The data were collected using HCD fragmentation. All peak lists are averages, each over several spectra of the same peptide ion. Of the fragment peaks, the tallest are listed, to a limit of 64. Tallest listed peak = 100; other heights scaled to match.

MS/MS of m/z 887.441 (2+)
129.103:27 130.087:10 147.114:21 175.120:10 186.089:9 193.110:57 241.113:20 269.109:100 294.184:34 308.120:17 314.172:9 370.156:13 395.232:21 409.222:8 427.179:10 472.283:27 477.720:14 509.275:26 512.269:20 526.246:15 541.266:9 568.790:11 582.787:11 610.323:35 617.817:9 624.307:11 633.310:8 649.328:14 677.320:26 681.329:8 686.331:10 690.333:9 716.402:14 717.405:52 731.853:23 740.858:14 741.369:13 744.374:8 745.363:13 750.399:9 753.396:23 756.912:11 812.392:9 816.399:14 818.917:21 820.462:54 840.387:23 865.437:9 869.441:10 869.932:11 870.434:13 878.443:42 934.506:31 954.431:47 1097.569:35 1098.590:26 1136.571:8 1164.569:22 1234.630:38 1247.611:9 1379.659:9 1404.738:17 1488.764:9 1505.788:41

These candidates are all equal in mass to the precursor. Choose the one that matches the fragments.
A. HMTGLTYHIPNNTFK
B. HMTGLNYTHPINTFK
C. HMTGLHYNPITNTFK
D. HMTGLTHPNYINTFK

Best fit: C
The b and y ions that match come to 17 for A, 17 for B, 28 for C and 17 for D.

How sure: very high, 99%
Assigned peaks: 269.109 = b2, 820.462 = y7, 954.431 = b8, 878.443 = parent-H2O 2+, 1505.788 = y13, 1234.630 = y10, 610.323 = y5, 1097.569 = y9, 294.184 = y2, 934.506 = y8, 129.103 = y1-H2O, 677.320 = b6, 509.275 = y4, 1098.590 = y9 M+1, 840.387 = b7, 753.396 = y13 2+, 731.853 = b13-H2O 2+, 1164.569 = b10, 395.232 = y3, 818.917 = y14 2+, 147.114 = y1, 241.113 = a2, 1404.738 = y12, 526.246 = b9 2+, 477.720 = b8 2+, 740.858 = b13 2+, 649.328 = a6, 370.156 = b3, 741.369 = b13 2+ M+1, 624.307 = b11-H2O 2+, 582.787 = b10 2+, 130.087 = y1-NH3, 427.179 = b4, 1247.611 = b11-H2O, 690.333 = b12 2+, 617.817 = y10 2+, 1379.659 = b12, 1488.764 = y13-NH3, 812.392 = a7, 633.310 = b11 2+, 409.222 = int TGLH, 681.329 = b12-H2O 2+, 1136.571 = a10